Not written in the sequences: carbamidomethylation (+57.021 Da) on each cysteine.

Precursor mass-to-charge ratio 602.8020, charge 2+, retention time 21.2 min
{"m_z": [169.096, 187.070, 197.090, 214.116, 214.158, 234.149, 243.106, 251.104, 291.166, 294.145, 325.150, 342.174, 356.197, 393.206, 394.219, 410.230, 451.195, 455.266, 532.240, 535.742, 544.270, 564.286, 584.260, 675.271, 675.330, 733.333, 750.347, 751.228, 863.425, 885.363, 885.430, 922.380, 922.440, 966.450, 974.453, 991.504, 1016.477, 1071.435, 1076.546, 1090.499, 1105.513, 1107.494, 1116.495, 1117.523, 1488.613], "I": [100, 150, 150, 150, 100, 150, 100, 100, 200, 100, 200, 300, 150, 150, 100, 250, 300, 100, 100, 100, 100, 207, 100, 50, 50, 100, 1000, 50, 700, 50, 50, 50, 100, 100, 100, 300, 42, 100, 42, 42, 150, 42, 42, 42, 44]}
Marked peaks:
y2 +SK 234.149
y3 +G 291.166
y4 +C 451.195
y5 +L 564.286
y7 +GE 750.347
y8 +I 863.425
y9 +Q 991.504
y10 +N 1105.513
b2 +VN 214.116
b3 +Q 342.174
b4 +I 455.266
y9-NH3 974.453
y10-H2O²⁺ 544.270
b2-NH3 197.090
b3-NH3 325.150
int GE 187.070
int NQ 243.106
Candidate: VNQIGELCGSK, almost certain
Chemical formula: C49H85N15O18S
Calculated monoisotopic mass: 1203.5918 Da
Precursor mass error: -1.9 ppm
Protein's organism: Cicer arietinum
Measured neutral mass: 1203.589 Da
Order taken from the database: G5-E6, S10-K11

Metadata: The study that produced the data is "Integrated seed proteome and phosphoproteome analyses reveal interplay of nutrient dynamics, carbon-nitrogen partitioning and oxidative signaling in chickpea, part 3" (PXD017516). Sample source (organism): Cicer arietinum. Cleavage enzyme: trypsin. The instrument in this experiment was TripleTOF 6600.